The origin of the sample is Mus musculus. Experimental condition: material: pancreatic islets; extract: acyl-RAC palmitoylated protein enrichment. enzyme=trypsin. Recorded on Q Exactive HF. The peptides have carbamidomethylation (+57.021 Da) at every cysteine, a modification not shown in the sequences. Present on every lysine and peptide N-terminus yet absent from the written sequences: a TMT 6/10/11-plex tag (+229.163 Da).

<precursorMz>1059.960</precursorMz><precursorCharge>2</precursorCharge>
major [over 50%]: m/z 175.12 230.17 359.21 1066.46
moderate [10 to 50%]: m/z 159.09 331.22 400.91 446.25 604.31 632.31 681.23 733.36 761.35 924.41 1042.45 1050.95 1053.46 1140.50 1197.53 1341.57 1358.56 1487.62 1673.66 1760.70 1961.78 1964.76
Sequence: ESGEEYESGSGSNSWER (prob. 99%)
Modified residues: only the fixed ones
Elemental formula: C84[13C]4H128N23[15N]O37
Calculated monoisotopic mass: 2117.8977 Da
Share of listed intensity explained: 88%
Cleavages seen: 10 of 16
Protein's organism: Homo sapiens
Precursor neutral mass: 2117.905 Da
Peak assignments: {"175.12": "y1", "359.21": "b1", "230.17": "whole tag", "1066.46": "y10", "1050.95": "parent-H2O++", "761.35": "b5", "446.25": "b2", "331.22": "a1", "632.31": "b4", "1053.46": "b7", "1760.70": "y16", "159.09": "W immonium", "1487.62": "y13", "1140.50": "b8", "924.41": "b6", "1197.53": "b9", "1358.56": "y12", "1673.66": "y15", "604.31": "a4", "1341.57": "b11", "733.36": "a5"}